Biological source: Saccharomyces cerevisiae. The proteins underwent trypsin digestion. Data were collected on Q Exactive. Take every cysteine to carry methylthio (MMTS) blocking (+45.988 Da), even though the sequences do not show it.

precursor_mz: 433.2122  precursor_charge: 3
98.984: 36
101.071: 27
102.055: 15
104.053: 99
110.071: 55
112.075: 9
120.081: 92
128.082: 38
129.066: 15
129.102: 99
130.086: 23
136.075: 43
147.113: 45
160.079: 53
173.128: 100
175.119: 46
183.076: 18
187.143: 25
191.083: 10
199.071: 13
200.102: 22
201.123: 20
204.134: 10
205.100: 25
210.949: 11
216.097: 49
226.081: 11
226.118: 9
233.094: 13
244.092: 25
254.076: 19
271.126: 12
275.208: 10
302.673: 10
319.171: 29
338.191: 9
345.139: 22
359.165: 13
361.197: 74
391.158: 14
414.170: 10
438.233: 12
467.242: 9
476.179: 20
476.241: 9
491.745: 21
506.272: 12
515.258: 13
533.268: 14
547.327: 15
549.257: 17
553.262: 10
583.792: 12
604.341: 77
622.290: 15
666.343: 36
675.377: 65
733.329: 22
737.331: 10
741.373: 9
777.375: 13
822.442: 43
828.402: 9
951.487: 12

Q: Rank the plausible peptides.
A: MTNEFAGGTNKK [high]

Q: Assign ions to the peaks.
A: {"104.053": "imm. M", "129.102": "y1-H2O", "120.081": "imm. F", "604.341": "y6", "675.377": "y7", "216.097": "internal GGT", "147.113": "y1", "822.442": "y8", "205.100": "a2", "130.086": "y1-NH3", "345.139": "internal TNE", "476.179": "b4", "102.055": "imm. E", "547.327": "y5", "533.268": "y10^2", "391.158": "internal NEF", "233.094": "b2", "583.792": "y11^2", "951.487": "y9", "302.673": "y6^2", "275.208": "y2", "467.242": "y9-H2O^2", "476.241": "y9^2", "338.191": "y7^2"}

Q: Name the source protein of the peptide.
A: tRNA-dihydrouridine(47) synthase [NAD(P)(+)] (DUS3, Q06053), residues 60 to 71.

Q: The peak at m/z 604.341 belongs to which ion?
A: The ion observed at m/z 604.341 is y6. It represents the last 6 residues (GGTNKK), charge 1+.

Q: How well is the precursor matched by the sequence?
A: The calculated value is m/z 433.2117, and the resulting error is +1.2 ppm.